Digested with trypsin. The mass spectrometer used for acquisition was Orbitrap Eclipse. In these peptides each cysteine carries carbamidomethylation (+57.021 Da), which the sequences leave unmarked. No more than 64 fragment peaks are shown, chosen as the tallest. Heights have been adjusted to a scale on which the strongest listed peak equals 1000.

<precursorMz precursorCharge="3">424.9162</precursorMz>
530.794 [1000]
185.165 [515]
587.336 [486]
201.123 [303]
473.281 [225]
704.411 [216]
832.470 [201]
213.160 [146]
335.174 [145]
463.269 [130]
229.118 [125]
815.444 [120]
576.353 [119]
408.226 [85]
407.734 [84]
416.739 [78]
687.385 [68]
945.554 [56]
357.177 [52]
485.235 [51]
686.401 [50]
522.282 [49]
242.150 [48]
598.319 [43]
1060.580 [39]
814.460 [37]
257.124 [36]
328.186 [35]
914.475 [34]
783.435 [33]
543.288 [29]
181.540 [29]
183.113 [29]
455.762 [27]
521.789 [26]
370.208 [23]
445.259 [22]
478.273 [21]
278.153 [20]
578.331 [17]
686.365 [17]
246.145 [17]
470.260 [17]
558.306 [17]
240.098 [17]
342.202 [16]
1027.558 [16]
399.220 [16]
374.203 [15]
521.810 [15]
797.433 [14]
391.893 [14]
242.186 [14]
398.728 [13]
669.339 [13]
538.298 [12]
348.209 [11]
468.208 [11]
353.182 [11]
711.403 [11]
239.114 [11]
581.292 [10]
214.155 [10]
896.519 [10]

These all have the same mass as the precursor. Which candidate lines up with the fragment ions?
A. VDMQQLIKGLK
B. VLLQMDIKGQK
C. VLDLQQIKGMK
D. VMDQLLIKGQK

C. Count the b and y ions that match: 1 for A, 4 for B, 14 for C and 2 for D.

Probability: 99%
Peak annotations: 185.165 (a2); 201.123 (int LD-CO); 213.160 (b2); 214.155 (int LQ-CO); 229.118 (int LD); 242.150 (int LQ); 242.186 (int IK); 257.124 (int QQ); 278.153 (y2); 328.186 (b3); 335.174 (y3); 342.202 (int LDL); 357.177 (int DLQ); 370.208 (int LQQ); 391.893 (y10(3+)); 408.226 (y7-NH3(2+)); 416.739 (y7(2+)); 445.259 (y4-H2O); 463.269 (y4); 470.260 (int LDLQ); 473.281 (y8(2+)); 485.235 (int DLQQ); 521.789 (y9-H2O(2+)); 522.282 (y9-NH3(2+)); 530.794 (y9(2+)); 576.353 (y5); 578.331 (y10-H2O(2+)); 587.336 (y10(2+)); 687.385 (y6-NH3); 704.411 (y6); 815.444 (y7-NH3); 832.470 (y7); 945.554 (y8); 1060.580 (y9)